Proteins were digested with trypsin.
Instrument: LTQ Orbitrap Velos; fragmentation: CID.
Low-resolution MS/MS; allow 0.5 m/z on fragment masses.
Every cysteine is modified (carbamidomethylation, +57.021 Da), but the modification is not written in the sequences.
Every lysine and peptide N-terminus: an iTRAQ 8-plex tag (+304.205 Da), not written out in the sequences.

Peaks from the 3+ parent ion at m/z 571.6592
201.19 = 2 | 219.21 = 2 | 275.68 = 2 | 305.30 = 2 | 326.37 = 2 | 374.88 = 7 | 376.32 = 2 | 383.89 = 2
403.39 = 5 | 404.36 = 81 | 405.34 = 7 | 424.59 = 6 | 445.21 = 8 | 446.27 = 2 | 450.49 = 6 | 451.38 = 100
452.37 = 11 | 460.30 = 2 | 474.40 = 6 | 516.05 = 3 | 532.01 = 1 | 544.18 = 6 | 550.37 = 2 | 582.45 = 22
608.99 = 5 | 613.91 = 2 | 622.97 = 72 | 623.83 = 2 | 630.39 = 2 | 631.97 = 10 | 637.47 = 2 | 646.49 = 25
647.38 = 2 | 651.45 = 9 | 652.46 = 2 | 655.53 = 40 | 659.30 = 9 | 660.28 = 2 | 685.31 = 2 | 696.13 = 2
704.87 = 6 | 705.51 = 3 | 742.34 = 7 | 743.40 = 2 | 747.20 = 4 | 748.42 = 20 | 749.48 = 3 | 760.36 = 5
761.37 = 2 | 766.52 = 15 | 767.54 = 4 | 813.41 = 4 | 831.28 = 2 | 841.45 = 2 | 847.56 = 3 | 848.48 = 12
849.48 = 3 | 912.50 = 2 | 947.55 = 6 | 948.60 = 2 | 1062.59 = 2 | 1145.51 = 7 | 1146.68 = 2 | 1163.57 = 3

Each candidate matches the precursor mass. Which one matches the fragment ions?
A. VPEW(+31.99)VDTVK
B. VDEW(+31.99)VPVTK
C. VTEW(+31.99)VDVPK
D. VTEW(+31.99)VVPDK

A
Matched b and y ions by option: 14 for A, 10 for B, 4 for C and 3 for D.

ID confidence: strong
Marked peaks:
* 376.32 = a1
* 404.36 = b1
* 405.34 = b1 iso1
* 451.38 = y1
* 452.37 = y1 iso1
* 474.40 = b5++
* 550.37 = y2
* 582.45 = b7++
* 622.97 = b8-H2O++
* 630.39 = b3
* 631.97 = b8++
* 646.49 = y8-H2O++
* 651.45 = y3
* 652.46 = y3 iso1
* 655.53 = y8++
* 748.42 = y4-H2O
* 766.52 = y4
* 767.54 = y4 iso1
* 847.56 = y5-H2O
* 848.48 = b4
* 849.48 = b4 iso1
* 947.55 = b5
* 948.60 = b5 iso1
* 1062.59 = b6
* 1163.57 = b7